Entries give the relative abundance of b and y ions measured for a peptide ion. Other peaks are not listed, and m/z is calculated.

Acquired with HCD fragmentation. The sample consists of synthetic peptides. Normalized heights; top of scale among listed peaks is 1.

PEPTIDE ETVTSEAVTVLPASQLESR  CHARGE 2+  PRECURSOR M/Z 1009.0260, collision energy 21
```text
m/z=1000.542, rel_int=1.00, label=y9;
m/z=887.458, rel_int=0.90, label=y8;
m/z=1200.658, rel_int=0.42, label=y11;
m/z=1099.611, rel_int=0.19, label=y10;
m/z=817.394, rel_int=0.15, label=b8;
m/z=1130.594, rel_int=0.14, label=b11;
m/z=1299.727, rel_int=0.12, label=y12;
m/z=718.325, rel_int=0.12, label=b7;
m/z=1017.510, rel_int=0.11, label=b10;
m/z=918.441, rel_int=0.09, label=b9;
m/z=1370.764, rel_int=0.09, label=y13;
m/z=790.405, rel_int=0.04, label=y7;
m/z=431.214, rel_int=0.04, label=b4;
m/z=175.119, rel_int=0.03, label=y1;
m/z=647.288, rel_int=0.03, label=b6;
m/z=1586.838, rel_int=0.03, label=y15;
m/z=1499.806, rel_int=0.03, label=y14;
m/z=504.278, rel_int=0.02, label=y4;
m/z=844.447, rel_int=0.02, label=y16++;
m/z=550.309, rel_int=0.02, label=y10++
```

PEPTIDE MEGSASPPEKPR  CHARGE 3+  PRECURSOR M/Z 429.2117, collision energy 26
```text
m/z=513.272, rel_int=1.00, label=y10++;
m/z=362.211, rel_int=0.95, label=y6++;
m/z=723.415, rel_int=0.74, label=y6;
m/z=577.794, rel_int=0.52, label=y11++;
m/z=626.362, rel_int=0.39, label=y5;
m/z=261.090, rel_int=0.33, label=b2;
m/z=405.727, rel_int=0.26, label=y7++;
m/z=810.447, rel_int=0.14, label=y7;
m/z=484.762, rel_int=0.12, label=y9++;
m/z=441.246, rel_int=0.10, label=y8++;
m/z=400.267, rel_int=0.08, label=y3;
m/z=272.172, rel_int=0.08, label=y2;
m/z=313.685, rel_int=0.08, label=y5++;
m/z=529.309, rel_int=0.05, label=y4;
m/z=881.484, rel_int=0.04, label=y8;
m/z=318.112, rel_int=0.03, label=b3;
m/z=563.213, rel_int=0.01, label=b6;
m/z=175.119, rel_int=0.01, label=y1;
m/z=405.144, rel_int=0.01, label=b4;
m/z=476.181, rel_int=0.01, label=b5;
m/z=968.516, rel_int=0.01, label=y9;
m/z=200.637, rel_int=0.01, label=y3++
```

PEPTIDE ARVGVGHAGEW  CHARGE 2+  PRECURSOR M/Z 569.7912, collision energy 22
```text
m/z=467.746, rel_int=1.00, label=b10++;
m/z=677.384, rel_int=0.12, label=b7;
m/z=374.714, rel_int=0.11, label=b8++;
m/z=205.097, rel_int=0.08, label=y1;
m/z=462.198, rel_int=0.07, label=y4;
m/z=403.225, rel_int=0.06, label=b9++;
m/z=748.421, rel_int=0.06, label=b8;
m/z=339.196, rel_int=0.05, label=b7++;
m/z=483.304, rel_int=0.05, label=b5;
m/z=656.279, rel_int=0.04, label=y6;
m/z=391.161, rel_int=0.03, label=y3;
m/z=934.485, rel_int=0.03, label=b10;
m/z=540.325, rel_int=0.03, label=b6;
m/z=805.443, rel_int=0.03, label=b9;
m/z=228.146, rel_int=0.02, label=b2;
m/z=911.437, rel_int=0.02, label=y9;
m/z=334.140, rel_int=0.02, label=y2;
m/z=599.257, rel_int=0.02, label=y5;
m/z=327.214, rel_int=0.01, label=b3;
m/z=812.369, rel_int=0.01, label=y8;
m/z=384.235, rel_int=0.01, label=b4;
m/z=534.273, rel_int=0.01, label=y10++;
m/z=755.347, rel_int=0.01, label=y7
```

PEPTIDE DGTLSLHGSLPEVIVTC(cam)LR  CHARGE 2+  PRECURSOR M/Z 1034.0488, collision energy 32
```text
m/z=1343.735, rel_int=1.00, label=y12;
m/z=1086.598, rel_int=0.78, label=y9;
m/z=1480.794, rel_int=0.53, label=y13;
m/z=740.901, rel_int=0.44, label=y13++;
m/z=175.119, rel_int=0.30, label=y1;
m/z=724.362, rel_int=0.22, label=b7;
m/z=1199.682, rel_int=0.21, label=y10;
m/z=1286.714, rel_int=0.20, label=y11;
m/z=981.500, rel_int=0.17, label=b10;
m/z=274.103, rel_int=0.14, label=b3;
m/z=1680.910, rel_int=0.13, label=y15;
m/z=976.535, rel_int=0.12, label=y18++;
m/z=648.350, rel_int=0.12, label=y5;
m/z=761.434, rel_int=0.10, label=y6;
m/z=549.281, rel_int=0.09, label=y4;
m/z=474.219, rel_int=0.09, label=b5;
m/z=868.416, rel_int=0.08, label=b9
```

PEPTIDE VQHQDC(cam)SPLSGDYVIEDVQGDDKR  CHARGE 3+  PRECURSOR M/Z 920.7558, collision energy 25
```text
m/z=1174.570, rel_int=1.00, label=y10;
m/z=1061.486, rel_int=0.85, label=y9;
m/z=303.214, rel_int=0.79, label=y2;
m/z=953.463, rel_int=0.77, label=y17++;
m/z=793.849, rel_int=0.57, label=b14++;
m/z=932.443, rel_int=0.56, label=y8;
m/z=744.315, rel_int=0.53, label=b13++;
m/z=590.289, rel_int=0.52, label=y5;
m/z=587.789, rel_int=0.50, label=y10++;
m/z=718.348, rel_int=0.48, label=y6;
m/z=175.119, rel_int=0.43, label=y1;
m/z=1134.508, rel_int=0.37, label=y20++;
m/z=1267.067, rel_int=0.37, label=y22++;
m/z=662.783, rel_int=0.36, label=b12++;
m/z=972.426, rel_int=0.32, label=b17++;
m/z=817.416, rel_int=0.29, label=y7;
m/z=466.725, rel_int=0.27, label=y8++;
m/z=855.341, rel_int=0.26, label=b7;
m/z=493.252, rel_int=0.24, label=b4;
m/z=1273.638, rel_int=0.24, label=y11;
m/z=718.854, rel_int=0.23, label=y12++;
m/z=608.279, rel_int=0.21, label=b5;
m/z=409.212, rel_int=0.20, label=y7++;
m/z=637.323, rel_int=0.20, label=y11++;
m/z=365.193, rel_int=0.19, label=b3;
m/z=228.134, rel_int=0.18, label=b2
```

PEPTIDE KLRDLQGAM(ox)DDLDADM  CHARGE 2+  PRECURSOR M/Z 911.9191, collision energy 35
```text
m/z=630.306, rel_int=1.00, label=b11++;
m/z=754.457, rel_int=0.95, label=b6;
m/z=513.314, rel_int=0.59, label=b4;
m/z=882.516, rel_int=0.59, label=b8;
m/z=265.085, rel_int=0.50, label=y2;
m/z=744.362, rel_int=0.42, label=b13++;
m/z=150.058, rel_int=0.36, label=y1;
m/z=441.761, rel_int=0.35, label=b8++;
m/z=626.398, rel_int=0.32, label=b5;
m/z=811.478, rel_int=0.30, label=b7;
m/z=572.793, rel_int=0.25, label=b10++;
m/z=398.287, rel_int=0.19, label=b3;
m/z=1259.605, rel_int=0.16, label=b11;
m/z=1029.551, rel_int=0.15, label=b9;
m/z=1144.578, rel_int=0.12, label=b10;
m/z=686.848, rel_int=0.12, label=b12++;
m/z=515.279, rel_int=0.09, label=b9++;
m/z=242.186, rel_int=0.06, label=b2
```

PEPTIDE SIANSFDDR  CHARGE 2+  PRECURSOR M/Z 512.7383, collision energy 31
```text
m/z=824.353, rel_int=1.00, label=y7;
m/z=201.123, rel_int=0.32, label=b2;
m/z=753.316, rel_int=0.29, label=y6;
m/z=639.273, rel_int=0.20, label=y5;
m/z=290.146, rel_int=0.14, label=y2;
m/z=552.241, rel_int=0.09, label=y4;
m/z=175.119, rel_int=0.08, label=y1;
m/z=272.160, rel_int=0.06, label=b3;
m/z=405.173, rel_int=0.06, label=y3;
m/z=473.235, rel_int=0.01, label=b5;
m/z=386.203, rel_int=0.01, label=b4;
m/z=320.140, rel_int=0.01, label=y5++
```

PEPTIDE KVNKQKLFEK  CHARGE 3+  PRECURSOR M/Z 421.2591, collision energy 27
```text
m/z=567.338, rel_int=1.00, label=y9++;
m/z=517.803, rel_int=0.70, label=y8++;
m/z=147.113, rel_int=0.49, label=y1;
m/z=536.308, rel_int=0.37, label=y4;
m/z=558.332, rel_int=0.30, label=b9++;
m/z=423.224, rel_int=0.17, label=y3;
m/z=363.735, rel_int=0.15, label=b6++
```

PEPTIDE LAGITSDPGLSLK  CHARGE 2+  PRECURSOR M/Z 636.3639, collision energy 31
```text
m/z=917.494, rel_int=1.00, label=y9;
m/z=614.387, rel_int=0.99, label=y6;
m/z=242.150, rel_int=0.71, label=b3;
m/z=185.128, rel_int=0.38, label=b2;
m/z=1087.599, rel_int=0.32, label=y11;
m/z=816.446, rel_int=0.29, label=y8;
m/z=729.414, rel_int=0.15, label=y7;
m/z=1030.578, rel_int=0.13, label=y10;
m/z=347.229, rel_int=0.12, label=y3;
m/z=147.113, rel_int=0.12, label=y1;
m/z=355.234, rel_int=0.09, label=b4;
m/z=1158.636, rel_int=0.08, label=y12;
m/z=925.499, rel_int=0.07, label=b10;
m/z=459.251, rel_int=0.05, label=y9++;
m/z=658.341, rel_int=0.05, label=b7;
m/z=456.282, rel_int=0.05, label=b5;
m/z=260.197, rel_int=0.03, label=y2;
m/z=517.334, rel_int=0.02, label=y5
```

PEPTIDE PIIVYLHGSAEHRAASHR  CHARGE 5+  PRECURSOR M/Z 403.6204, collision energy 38
```text
m/z=589.792, rel_int=1.00, label=y11++;
m/z=175.119, rel_int=1.00, label=y1;
m/z=417.726, rel_int=0.56, label=y7++;
m/z=658.322, rel_int=0.51, label=y12++;
m/z=211.144, rel_int=0.49, label=b2;
m/z=439.217, rel_int=0.48, label=y12+++;
m/z=541.284, rel_int=0.35, label=y5;
m/z=324.228, rel_int=0.24, label=b3;
m/z=561.282, rel_int=0.17, label=y10++;
m/z=714.864, rel_int=0.14, label=y13++;
m/z=517.766, rel_int=0.13, label=y9++;
m/z=470.247, rel_int=0.11, label=y4;
m/z=399.210, rel_int=0.11, label=y3;
m/z=312.178, rel_int=0.11, label=y2;
m/z=278.820, rel_int=0.10, label=y7+++;
m/z=349.196, rel_int=0.10, label=y6++;
m/z=423.297, rel_int=0.08, label=b4;
m/z=796.395, rel_int=0.06, label=y14++;
m/z=181.100, rel_int=0.06, label=y5+++;
m/z=697.385, rel_int=0.04, label=y6
```

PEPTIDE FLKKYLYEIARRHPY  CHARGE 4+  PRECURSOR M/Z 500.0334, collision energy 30
```text
m/z=602.815, rel_int=1.00, label=y9++;
m/z=579.658, rel_int=0.79, label=y13+++;
m/z=182.081, rel_int=0.49, label=y1;
m/z=521.283, rel_int=0.46, label=y8++;
m/z=617.353, rel_int=0.44, label=y14+++;
m/z=659.357, rel_int=0.31, label=y10++;
m/z=804.936, rel_int=0.30, label=y12++;
m/z=740.888, rel_int=0.27, label=y11++;
m/z=456.762, rel_int=0.20, label=y7++;
m/z=279.134, rel_int=0.13, label=y2;
m/z=261.160, rel_int=0.12, label=b2;
m/z=397.252, rel_int=0.11, label=b6++;
m/z=536.960, rel_int=0.08, label=y12+++;
m/z=494.261, rel_int=0.07, label=y11+++;
m/z=340.710, rel_int=0.06, label=b5++;
m/z=402.212, rel_int=0.06, label=y9+++;
m/z=573.667, rel_int=0.05, label=b13+++;
m/z=517.350, rel_int=0.04, label=b4;
m/z=572.294, rel_int=0.03, label=y4;
m/z=680.413, rel_int=0.03, label=b5;
m/z=439.907, rel_int=0.03, label=y10+++;
m/z=400.220, rel_int=0.02, label=y6++;
m/z=478.784, rel_int=0.02, label=b7++;
m/z=259.178, rel_int=0.02, label=b4++;
m/z=606.018, rel_int=0.02, label=b14+++;
m/z=416.193, rel_int=0.02, label=y3;
m/z=793.497, rel_int=0.02, label=b6;
m/z=868.983, rel_int=0.02, label=y13++;
m/z=527.980, rel_int=0.02, label=b12+++;
m/z=543.305, rel_int=0.01, label=b8++
```